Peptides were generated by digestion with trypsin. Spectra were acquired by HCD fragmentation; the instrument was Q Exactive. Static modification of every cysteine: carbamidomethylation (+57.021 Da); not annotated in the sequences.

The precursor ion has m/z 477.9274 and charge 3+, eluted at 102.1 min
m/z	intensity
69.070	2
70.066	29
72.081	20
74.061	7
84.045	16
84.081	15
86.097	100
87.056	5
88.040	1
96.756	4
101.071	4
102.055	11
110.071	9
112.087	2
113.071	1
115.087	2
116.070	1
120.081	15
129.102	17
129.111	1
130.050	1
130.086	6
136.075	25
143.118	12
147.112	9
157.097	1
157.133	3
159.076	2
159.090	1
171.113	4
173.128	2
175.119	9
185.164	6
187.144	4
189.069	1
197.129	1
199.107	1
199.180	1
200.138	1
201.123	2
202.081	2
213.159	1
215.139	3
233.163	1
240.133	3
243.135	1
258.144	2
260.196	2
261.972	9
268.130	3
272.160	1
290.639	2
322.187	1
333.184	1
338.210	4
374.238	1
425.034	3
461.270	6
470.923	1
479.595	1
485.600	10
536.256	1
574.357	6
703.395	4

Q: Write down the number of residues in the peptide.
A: 12 amino acid residues.

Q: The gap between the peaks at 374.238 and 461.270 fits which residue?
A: The interval measures 87.032 and matches serine (S), residue mass 87.032.

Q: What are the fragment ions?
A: y1 +K (147.112), y1++ (74.061), y2 +L (260.196), y3 +N (374.238), y4 +S (461.270), y5 +L (574.357), y6 +E (703.395), b2 +EK (258.144), y1-H2O (129.102), y1-NH3 (130.086), b2-H2O (240.133), a1 (102.055), imm E-H2O (84.045), imm K-NH3 (84.081), imm L/I (86.097), imm N (87.056), imm Q (101.071)

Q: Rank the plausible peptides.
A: EKEQTLELSNLK (very strong, 99%)

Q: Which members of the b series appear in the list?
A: b2.

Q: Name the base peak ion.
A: The peak at m/z 86.097 belongs to imm L/I, i.e. the immonium ion of leucine or isoleucine.

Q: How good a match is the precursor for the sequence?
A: Compared with the calculated m/z (477.9278), the error amounts to -0.9 ppm.